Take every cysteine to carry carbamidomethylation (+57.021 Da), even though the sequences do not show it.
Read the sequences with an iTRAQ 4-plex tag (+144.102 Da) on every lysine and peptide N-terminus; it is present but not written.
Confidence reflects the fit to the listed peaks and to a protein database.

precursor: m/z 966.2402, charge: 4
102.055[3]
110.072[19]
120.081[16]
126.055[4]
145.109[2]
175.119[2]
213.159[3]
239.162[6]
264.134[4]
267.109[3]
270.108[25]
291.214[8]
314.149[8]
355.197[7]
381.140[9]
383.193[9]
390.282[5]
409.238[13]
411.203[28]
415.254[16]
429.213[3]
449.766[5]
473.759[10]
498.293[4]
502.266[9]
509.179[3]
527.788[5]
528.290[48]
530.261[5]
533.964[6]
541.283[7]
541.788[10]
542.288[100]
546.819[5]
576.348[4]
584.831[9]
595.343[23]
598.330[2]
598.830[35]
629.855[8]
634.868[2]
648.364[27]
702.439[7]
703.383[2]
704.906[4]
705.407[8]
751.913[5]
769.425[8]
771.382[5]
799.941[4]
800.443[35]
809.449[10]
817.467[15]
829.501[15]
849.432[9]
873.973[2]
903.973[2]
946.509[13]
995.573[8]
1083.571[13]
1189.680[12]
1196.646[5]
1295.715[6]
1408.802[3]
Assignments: 291.21 -> y1+, 390.28 -> y2+, 576.35 -> y4+, 829.50 -> y6+, 415.25 -> y6++, 702.44 -> b4+, 817.47 -> b5+, 409.24 -> b5++, 946.51 -> b6+, 473.76 -> b6++, 1083.57 -> b7+, 542.29 -> b7++, 1196.65 -> b8+, 598.83 -> b8++, 1295.72 -> b9+, 648.36 -> b9++, 1408.80 -> b10+, 704.91 -> b10++, 769.43 -> b11++, 903.97 -> b14++, 449.77 -> y7-H3PO4++, 995.57 -> y8-H3PO4+, 498.29 -> y8-H3PO4++, 546.82 -> y9-H3PO4++, 1189.68 -> y10-H3PO4+, 595.34 -> y10-H3PO4++, 849.43 -> y14-H3PO4++, 800.44 -> b5-NH3+, 809.45 -> b12-NH3++, 213.16 -> int(IV), 267.11 -> int(EH), 270.11 -> int(PGD), 383.19 -> int(PGDL), 509.18 -> int(PPFS[Phospho]), 530.26 -> int(PGDLF), 102.06 -> imm E, 110.07 -> imm H, 120.08 -> imm F, 145.11 -> cleaved tag
Best candidate: GIKDDEHIVLEPGDLFPPFS[Phospho]PPPS[Phospho]PRGEVK
Confidence: 0.99
Chemical formula: C162[13C]9H267N40[15N]3O54P2; Calculated monoisotopic mass: 3860.9157 Da; Share of listed intensity explained: 71%; Bond coverage: 13 of 29; Protein match: Transmembrane protein 94 (Tmem94, Q7TSH8); Residues: 202-231; Neutral mass: 3860.932 Da; Stretches of unproven order: G1-D4, P12-D14, L15-S24, P25-R26, G27-E28

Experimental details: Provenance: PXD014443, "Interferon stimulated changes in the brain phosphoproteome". Biological source: Mus musculus. Sample details: material: primary astrocytes; extract: singly phosphorylated peptides; fraction: 2. Enzyme: trypsin. The instrument was Q Exactive.